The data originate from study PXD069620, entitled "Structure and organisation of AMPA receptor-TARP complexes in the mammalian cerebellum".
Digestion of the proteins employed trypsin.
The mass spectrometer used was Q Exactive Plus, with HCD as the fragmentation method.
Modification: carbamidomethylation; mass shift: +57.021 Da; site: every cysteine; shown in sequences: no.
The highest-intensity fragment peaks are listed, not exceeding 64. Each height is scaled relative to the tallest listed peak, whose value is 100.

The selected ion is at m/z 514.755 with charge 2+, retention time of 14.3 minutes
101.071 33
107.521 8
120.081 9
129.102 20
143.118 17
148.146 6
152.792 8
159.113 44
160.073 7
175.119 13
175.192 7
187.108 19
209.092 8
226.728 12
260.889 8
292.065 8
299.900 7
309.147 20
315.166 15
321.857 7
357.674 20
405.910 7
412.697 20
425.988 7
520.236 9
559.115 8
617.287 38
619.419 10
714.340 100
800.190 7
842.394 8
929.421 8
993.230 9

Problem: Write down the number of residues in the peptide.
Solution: 9 amino acid residues.

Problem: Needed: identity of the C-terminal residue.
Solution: Residue: arginine (R).

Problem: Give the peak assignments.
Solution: y6 (714.340), a2 (159.113), y5 (617.287), imm. Q (101.071), y5++ (309.147), y6++ (357.674), y7-H2O++ (412.697), b2 (187.108), b3 (315.166), y1 (175.119), y4 (520.236), y7 (842.394)

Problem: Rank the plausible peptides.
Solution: SVQPPSEER
How sure: 0.99

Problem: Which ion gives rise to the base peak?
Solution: What appears at m/z 714.340 is y6, namely the last 6 residues (PPSEER), charge 1+.

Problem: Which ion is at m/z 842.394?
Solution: What appears at m/z 842.394 is y7, namely the last 7 residues (QPPSEER), charge 1+.

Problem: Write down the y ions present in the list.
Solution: y1, y4, y5, y6 and y7.